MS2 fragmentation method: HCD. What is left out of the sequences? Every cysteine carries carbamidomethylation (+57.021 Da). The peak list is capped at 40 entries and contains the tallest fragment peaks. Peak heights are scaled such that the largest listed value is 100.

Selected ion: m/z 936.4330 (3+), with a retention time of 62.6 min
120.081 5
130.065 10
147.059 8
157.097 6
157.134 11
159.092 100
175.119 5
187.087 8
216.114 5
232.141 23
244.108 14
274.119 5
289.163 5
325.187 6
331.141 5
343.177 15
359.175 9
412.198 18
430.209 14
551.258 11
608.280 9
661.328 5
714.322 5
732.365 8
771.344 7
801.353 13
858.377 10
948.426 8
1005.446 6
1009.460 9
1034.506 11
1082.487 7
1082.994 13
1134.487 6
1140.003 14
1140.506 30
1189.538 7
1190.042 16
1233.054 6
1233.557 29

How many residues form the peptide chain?
25 amino acid residues.

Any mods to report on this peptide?
Negative.

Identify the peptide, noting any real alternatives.
VGWSVDFSRPQLGEDEFSYGFDGRG (almost certain, 99%)

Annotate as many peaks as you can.
imm(F) at 120.081, b2 at 157.097, imm(W) at 159.092, int(GW-CO) at 216.114, y2 at 232.141, int(GW) at 244.108, int(WS) at 274.119, y3 at 289.163, int(GWS) at 331.141, b3 at 343.177, b4-H2O at 412.198, b4 at 430.209, y5 at 551.258, y6 at 608.280, y7 at 771.344, y8 at 858.377, y9 at 1005.446, b9 at 1034.506, y19++ at 1082.487, y19++ isotope at 1082.994, y10 at 1134.487, y20++ at 1140.003, y20++ isotope at 1140.506, y21++ at 1189.538, y21++ isotope at 1190.042, y22++ at 1233.054

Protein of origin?
Heterogeneous nuclear ribonucleoprotein U-like protein 2 (HNRNPUL2, Q1KMD3), residues 316 to 340.

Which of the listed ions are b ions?
b2, b3, b4 and b9.